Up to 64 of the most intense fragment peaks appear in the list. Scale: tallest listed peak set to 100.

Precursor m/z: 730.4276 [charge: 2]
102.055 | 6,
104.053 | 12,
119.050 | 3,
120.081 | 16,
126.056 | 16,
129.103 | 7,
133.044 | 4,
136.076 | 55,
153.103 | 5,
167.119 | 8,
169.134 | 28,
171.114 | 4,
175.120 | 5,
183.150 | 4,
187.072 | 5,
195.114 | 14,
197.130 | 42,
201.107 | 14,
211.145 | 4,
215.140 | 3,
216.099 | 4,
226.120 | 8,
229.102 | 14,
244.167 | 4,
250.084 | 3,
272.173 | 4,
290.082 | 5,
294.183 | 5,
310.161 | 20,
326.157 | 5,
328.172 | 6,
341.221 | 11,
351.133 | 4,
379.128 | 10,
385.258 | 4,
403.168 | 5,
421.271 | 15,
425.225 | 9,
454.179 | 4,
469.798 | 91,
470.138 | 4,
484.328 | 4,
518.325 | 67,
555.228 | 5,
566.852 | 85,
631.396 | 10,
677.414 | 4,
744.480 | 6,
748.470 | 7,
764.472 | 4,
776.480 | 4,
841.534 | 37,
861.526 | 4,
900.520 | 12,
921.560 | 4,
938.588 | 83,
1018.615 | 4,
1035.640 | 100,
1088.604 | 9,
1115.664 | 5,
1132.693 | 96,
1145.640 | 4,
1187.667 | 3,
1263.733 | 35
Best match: VPMPPPPLFVLPR
ID confidence: 0.99
PTMs: none
Monoisotopic mass: 1458.8421 Da
Explained intensity: 79%
Bonds covered: 11 of 12
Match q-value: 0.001
Source protein: Fetuin-B (FETUB, A0A6J2CI66)
Residues: 21-33
Protein's organism: Zalophus californianus
Precursor neutral mass: 1458.841 Da
Order taken from the database: V1-P2
Marked peaks:
102.055 | 6 "n/a",
104.053 | 12 "Imm-M",
119.050 | 3 "n/a",
120.081 | 16 "Imm-F",
126.056 | 16 "n/a",
129.103 | 7 "n/a",
133.044 | 4 "n/a",
136.076 | 55 "n/a",
153.103 | 5 "n/a",
167.119 | 8 "int PP-CO",
169.134 | 28 "a2",
171.114 | 4 "n/a",
175.120 | 5 "y1",
183.150 | 4 "int PL-CO",
187.072 | 5 "n/a",
195.114 | 14 "int PP",
197.130 | 42 "b2",
201.107 | 14 "int PM-CO",
211.145 | 4 "int PL",
215.140 | 3 "n/a",
216.099 | 4 "n/a",
226.120 | 8 "n/a",
229.102 | 14 "int PM",
244.167 | 4 "n/a",
250.084 | 3 "n/a",
272.173 | 4 "y2",
290.082 | 5 "n/a",
294.183 | 5 "n/a",
310.161 | 20 "b3-H2O",
326.157 | 5 "int PMP",
328.172 | 6 "b3",
341.221 | 11 "n/a",
351.133 | 4 "n/a",
379.128 | 10 "n/a",
385.258 | 4 "y3",
403.168 | 5 "n/a",
421.271 | 15 "y7^2+",
425.225 | 9 "b4",
454.179 | 4 "n/a",
469.798 | 91 "y8^2+",
470.138 | 4 "n/a",
484.328 | 4 "y4",
518.325 | 67 "y9^2+",
555.228 | 5 "n/a",
566.852 | 85 "y10^2+",
631.396 | 10 "y5",
677.414 | 4 "n/a",
744.480 | 6 "y6",
748.470 | 7 "n/a",
764.472 | 4 "n/a",
776.480 | 4 "n/a",
841.534 | 37 "y7",
861.526 | 4 "n/a",
900.520 | 12 "n/a",
921.560 | 4 "y8-NH3",
938.588 | 83 "y8",
1018.615 | 4 "y9-NH3",
1035.640 | 100 "y9",
1088.604 | 9 "n/a",
1115.664 | 5 "y10-NH3",
1132.693 | 96 "y10",
1145.640 | 4 "n/a",
1187.667 | 3 "n/a",
1263.733 | 35 "y11"

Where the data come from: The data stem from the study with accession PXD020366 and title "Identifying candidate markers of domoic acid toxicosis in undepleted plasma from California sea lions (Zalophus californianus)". The material is from Zalophus californianus. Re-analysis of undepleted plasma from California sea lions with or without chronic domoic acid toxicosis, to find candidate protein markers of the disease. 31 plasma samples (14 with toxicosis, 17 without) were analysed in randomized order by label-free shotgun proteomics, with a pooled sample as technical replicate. The sample: material: plasma, undepleted. Protein cleavage by trypsin. The spectra were recorded on Orbitrap Fusion Lumos.